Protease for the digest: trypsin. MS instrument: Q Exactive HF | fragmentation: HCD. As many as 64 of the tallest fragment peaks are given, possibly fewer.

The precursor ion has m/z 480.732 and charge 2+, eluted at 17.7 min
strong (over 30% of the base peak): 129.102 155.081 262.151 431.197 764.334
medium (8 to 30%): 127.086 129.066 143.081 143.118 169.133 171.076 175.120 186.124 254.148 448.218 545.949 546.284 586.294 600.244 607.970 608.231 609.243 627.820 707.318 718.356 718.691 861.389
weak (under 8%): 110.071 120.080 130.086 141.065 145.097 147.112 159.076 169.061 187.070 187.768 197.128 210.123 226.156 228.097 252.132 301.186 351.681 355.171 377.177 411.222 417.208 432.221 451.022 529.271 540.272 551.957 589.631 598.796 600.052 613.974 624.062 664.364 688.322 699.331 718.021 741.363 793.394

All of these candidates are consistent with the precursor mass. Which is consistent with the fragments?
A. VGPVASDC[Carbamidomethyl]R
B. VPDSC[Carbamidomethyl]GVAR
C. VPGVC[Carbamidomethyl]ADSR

Option C.

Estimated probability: 99%
Peaks accounted for:
- 175.120: y1
- 262.151: y2
- 377.177: y3
- 448.218: y4
- 707.318: y6
- 764.334: y7
- 861.389: y8
- 431.197: y8 2+
- 197.128: b2
- 254.148: b3
- 169.133: a2
- 226.156: a3
- 127.086: PG-CO internal
- 155.081: PG internal
- 159.076: AD-CO internal
- 187.070: AD internal
- 600.244: PGVC[Carbamidomethyl]AD internal